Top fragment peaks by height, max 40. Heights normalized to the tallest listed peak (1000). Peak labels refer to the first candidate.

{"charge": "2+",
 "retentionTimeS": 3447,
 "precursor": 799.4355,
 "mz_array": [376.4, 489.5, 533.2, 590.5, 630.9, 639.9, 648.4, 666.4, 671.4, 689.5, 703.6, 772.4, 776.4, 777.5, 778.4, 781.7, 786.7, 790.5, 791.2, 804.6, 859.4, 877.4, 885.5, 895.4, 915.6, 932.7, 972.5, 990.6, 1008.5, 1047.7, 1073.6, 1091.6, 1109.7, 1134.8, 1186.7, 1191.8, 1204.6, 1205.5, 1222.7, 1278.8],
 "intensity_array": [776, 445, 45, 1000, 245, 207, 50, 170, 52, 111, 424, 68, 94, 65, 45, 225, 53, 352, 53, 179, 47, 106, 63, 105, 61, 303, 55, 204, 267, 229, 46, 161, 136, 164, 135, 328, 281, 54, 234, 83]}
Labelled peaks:
y1: 376.4
y2: 489.5
y3: 590.5
y4: 703.6
y5: 804.6
y6: 932.7
y7: 1047.7
y8: 1134.8
y9: 1191.8
y10: 1278.8
y10++: 639.9
y11++: 689.5
b7: 666.4
b9: 895.4
b10: 1008.5
b11: 1109.7
b12: 1222.7
y5-H2O: 786.7
y6-NH3: 915.6
b6-H2O: 533.2
b7-H2O: 648.4
b8-H2O: 776.4
b9-H2O: 877.4
b10-H2O: 990.6
b11-H2O: 1091.6
b12-H2O: 1204.6
precursor-H2O++: 790.5
b12-H2O isotope: 1205.5
Proposed sequence: YGVSGSDQTLTIK[TMT6plex] (very high, 99%)
Modified residues: a TMT 6/10/11-plex tag on K13; Chemical formula: C67[13C]4H117N16[15N]O24; Monoisotopic mass: 1596.8562 Da; Precursor error: +0.2 ppm; Intensity explained: 86%; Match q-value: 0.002; Protein match: Titin (Ttn, A2ASS6); Position in protein: 34874-34886

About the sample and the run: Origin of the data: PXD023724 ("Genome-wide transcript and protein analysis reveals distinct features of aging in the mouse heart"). In terms of species, the sample is from Mus musculus. Sample details: strain: Diversity Outbred; material: heart; mixed in run: 10 mice of ages 6, 12 and 18 months, both sexes. Digest: trypsin. MS2 spectra: CID, acquired on Orbitrap Fusion. Fragment tolerance: 0.5 m/z.